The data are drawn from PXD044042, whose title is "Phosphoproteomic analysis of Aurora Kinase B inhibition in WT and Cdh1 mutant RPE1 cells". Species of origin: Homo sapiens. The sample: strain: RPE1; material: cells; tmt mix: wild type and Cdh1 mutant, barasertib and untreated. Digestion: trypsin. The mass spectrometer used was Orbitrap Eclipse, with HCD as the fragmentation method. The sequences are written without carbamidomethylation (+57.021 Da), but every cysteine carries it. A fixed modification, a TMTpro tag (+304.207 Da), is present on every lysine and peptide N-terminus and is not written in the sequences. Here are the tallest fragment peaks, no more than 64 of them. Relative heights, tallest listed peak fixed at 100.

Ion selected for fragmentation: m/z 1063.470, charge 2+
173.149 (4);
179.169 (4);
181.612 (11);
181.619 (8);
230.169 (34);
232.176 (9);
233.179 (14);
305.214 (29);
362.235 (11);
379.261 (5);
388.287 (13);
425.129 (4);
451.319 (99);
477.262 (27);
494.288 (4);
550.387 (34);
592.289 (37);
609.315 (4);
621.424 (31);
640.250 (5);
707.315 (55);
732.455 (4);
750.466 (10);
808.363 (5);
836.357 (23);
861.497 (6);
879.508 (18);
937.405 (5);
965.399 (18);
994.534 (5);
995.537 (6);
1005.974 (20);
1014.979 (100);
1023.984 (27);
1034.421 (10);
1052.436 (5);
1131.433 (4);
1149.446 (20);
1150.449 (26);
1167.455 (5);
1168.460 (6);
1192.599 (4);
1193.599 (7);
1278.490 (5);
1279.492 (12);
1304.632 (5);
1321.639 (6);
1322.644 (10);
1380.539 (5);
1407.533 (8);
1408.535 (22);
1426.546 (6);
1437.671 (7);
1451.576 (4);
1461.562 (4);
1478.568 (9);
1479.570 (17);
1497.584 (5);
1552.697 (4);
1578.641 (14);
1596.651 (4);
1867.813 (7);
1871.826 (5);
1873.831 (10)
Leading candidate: GDDDEES(+79.97)DEEAVK
Probability: 0.99
Calculated monoisotopic mass: 2124.9233 Da | Matched intensity: 54% | Bonds covered: 12 of 12 | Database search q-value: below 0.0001 | Protein: U4/U6 small nuclear ribonucleoprotein Prp3 (PRPF3, O43395) | Protein's organism: Homo sapiens
Ion assignments:
173.149 (4) unknown;
179.169 (4) unknown;
181.612 (11) unknown;
181.619 (8) unknown;
230.169 (34) unknown;
232.176 (9) unknown;
233.179 (14) unknown;
305.214 (29) tag ion;
362.235 (11) b1;
379.261 (5) unknown;
388.287 (13) unknown;
425.129 (4) unknown;
451.319 (99) y1;
477.262 (27) b2;
494.288 (4) unknown;
550.387 (34) y2;
592.289 (37) b3;
609.315 (4) unknown;
621.424 (31) y3;
640.250 (5) unknown;
707.315 (55) b4;
732.455 (4) y4-18;
750.466 (10) y4;
808.363 (5) a5;
836.357 (23) b5;
861.497 (6) y5-18;
879.508 (18) y5;
937.405 (5) a6;
965.399 (18) b6;
994.534 (5) y6;
995.537 (6) y6 iso1;
1005.974 (20) unknown;
1014.979 (100) unknown;
1023.984 (27) unknown;
1034.421 (10) b7-98;
1052.436 (5) unknown;
1131.433 (4) unknown;
1149.446 (20) b8-98;
1150.449 (26) b8-98 iso1;
1167.455 (5) unknown;
1168.460 (6) unknown;
1192.599 (4) y8-98;
1193.599 (7) unknown;
1278.490 (5) b9-98;
1279.492 (12) unknown;
1304.632 (5) unknown;
1321.639 (6) y9-98;
1322.644 (10) unknown;
1380.539 (5) unknown;
1407.533 (8) b10-98;
1408.535 (22) unknown;
1426.546 (6) unknown;
1437.671 (7) unknown;
1451.576 (4) unknown;
1461.562 (4) unknown;
1478.568 (9) b11-98;
1479.570 (17) unknown;
1497.584 (5) unknown;
1552.697 (4) unknown;
1578.641 (14) unknown;
1596.651 (4) unknown;
1867.813 (7) unknown;
1871.826 (5) unknown;
1873.831 (10) unknown